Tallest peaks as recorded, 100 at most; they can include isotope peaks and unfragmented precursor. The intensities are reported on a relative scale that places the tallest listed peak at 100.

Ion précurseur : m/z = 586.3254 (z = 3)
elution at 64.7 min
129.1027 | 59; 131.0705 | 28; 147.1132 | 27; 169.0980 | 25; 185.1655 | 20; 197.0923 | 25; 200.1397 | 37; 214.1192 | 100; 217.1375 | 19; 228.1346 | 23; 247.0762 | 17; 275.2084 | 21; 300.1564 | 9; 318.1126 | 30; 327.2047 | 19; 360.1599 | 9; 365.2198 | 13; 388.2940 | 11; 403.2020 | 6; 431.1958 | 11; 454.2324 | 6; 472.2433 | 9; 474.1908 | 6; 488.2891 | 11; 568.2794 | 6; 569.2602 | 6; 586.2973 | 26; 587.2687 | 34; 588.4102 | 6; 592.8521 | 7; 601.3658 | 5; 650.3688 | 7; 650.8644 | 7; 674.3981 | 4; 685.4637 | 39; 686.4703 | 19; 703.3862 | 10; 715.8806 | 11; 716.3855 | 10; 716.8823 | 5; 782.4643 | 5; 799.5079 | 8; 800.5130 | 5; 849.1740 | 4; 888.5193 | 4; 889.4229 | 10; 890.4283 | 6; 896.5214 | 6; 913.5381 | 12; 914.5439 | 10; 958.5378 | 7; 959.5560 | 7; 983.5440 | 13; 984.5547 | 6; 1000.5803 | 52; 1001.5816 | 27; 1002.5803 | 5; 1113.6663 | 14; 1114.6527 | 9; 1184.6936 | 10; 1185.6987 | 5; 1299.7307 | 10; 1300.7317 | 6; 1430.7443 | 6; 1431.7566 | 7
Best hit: VNIMDALSNNPSLIKK
Match confidence: secure
Other possibilities: none
Modifications: none; Elemental formula: C76H133N21O24S; Precursor mass error: -0.5 ppm; Explained intensity: 65%; Bonds covered: 12 of 15; From protein: MSP7-like protein (PF3D7_1334500, Q8IDY3); Protein positions: 56-71; Organism: Plasmodium falciparum; Precursor neutral mass: 1755.954 Da; Order taken from the database: V1-N2, S8-N9, S12-L13
Fragment annotation:
129.1027 y1-H2O
147.1132 y1
197.0923 b2-NH3
200.1397 int(NI-CO)
214.1192 b2
228.1346 int(NI)
247.0762 int(MD)
275.2084 y2
300.1564 int(DAL)
318.1126 int(MDA)
327.2047 b3
360.1599 int(IMD)
388.2940 y3
431.1958 int(IMDA)
588.4102 y5
592.8521 y11++
650.3688 y12++
650.8644 y12++ 13C
685.4637 y6
686.4703 y6 13C
799.5079 y7
800.5130 y7 13C
896.5214 y8-NH3
983.5440 y9-NH3
984.5547 y9-NH3 13C
1000.5803 y9
1001.5816 y9 13C
1002.5803 y9 13C2
1113.6663 y10
1184.6936 y11
1185.6987 y11 13C
1299.7307 y12
1300.7317 y12 13C

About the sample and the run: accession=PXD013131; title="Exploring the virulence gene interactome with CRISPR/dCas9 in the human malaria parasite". Sample: Plasmodium falciparum 3D7. Recorded for this sample: strain: 3D7. enzyme=trypsin. Fragmentation: HCD; instrument: Q Exactive HF-X.